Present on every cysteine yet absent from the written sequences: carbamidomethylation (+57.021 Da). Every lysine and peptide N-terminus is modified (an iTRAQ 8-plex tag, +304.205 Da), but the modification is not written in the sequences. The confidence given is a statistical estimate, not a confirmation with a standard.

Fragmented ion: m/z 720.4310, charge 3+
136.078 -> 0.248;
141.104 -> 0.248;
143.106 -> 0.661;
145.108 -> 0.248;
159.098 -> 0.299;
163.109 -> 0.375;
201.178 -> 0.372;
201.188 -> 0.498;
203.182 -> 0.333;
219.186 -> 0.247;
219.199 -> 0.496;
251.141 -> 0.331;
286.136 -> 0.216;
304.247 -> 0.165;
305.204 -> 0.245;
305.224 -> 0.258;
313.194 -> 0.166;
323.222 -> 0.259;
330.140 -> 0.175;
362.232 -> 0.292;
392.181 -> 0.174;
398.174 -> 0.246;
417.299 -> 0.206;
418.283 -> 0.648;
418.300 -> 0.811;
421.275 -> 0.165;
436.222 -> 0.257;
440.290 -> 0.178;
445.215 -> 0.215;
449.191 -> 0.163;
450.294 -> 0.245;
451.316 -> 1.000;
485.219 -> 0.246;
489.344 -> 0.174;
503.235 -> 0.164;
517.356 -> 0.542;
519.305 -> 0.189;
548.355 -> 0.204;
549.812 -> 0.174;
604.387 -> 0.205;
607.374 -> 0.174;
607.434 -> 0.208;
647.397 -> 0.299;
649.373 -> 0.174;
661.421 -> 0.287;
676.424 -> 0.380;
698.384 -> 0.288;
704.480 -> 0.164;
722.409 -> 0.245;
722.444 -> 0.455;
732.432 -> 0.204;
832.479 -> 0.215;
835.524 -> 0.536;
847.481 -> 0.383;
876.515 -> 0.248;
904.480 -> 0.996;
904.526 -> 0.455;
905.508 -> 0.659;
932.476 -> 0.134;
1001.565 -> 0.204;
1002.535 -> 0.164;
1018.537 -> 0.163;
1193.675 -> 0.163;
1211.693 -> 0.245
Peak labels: 418.30 b1; 451.32 y1; 517.36 b2; 519.31 y13(3+); 604.39 b3; 661.42 b4; 722.44 y4; 835.52 y5; 847.48 b6; 1001.57 b8; 1193.68 b10-H2O; 1211.69 b10
Possible sequences: {"IVSGAN(deam)GPPLLIN(deam)GVK": "98%"}
Modifications: deamidation on N6 and deamidation on N13
Molecular formula: C84[13C]14H167N23[15N]2O28
Calculated mass: 2158.2823 Da
Precursor mass error: -5.1 ppm
Share of listed intensity explained: 25%
Bond coverage: 10 of 15
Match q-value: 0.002
Measured neutral mass: 2158.271 Da
Order taken from the database: A5-N6, G7-P8, P9-L10, N13-V15

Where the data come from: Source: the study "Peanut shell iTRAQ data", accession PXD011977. The sample analysed here came from Arachis hypogaea. Recorded for this sample: run type: fraction series; material: shell; extract: high-pH reversed-phase peptide fraction; itraq channels: mixed treatment conditions. Proteolysis: trypsin. MS instrument: TripleTOF 5600.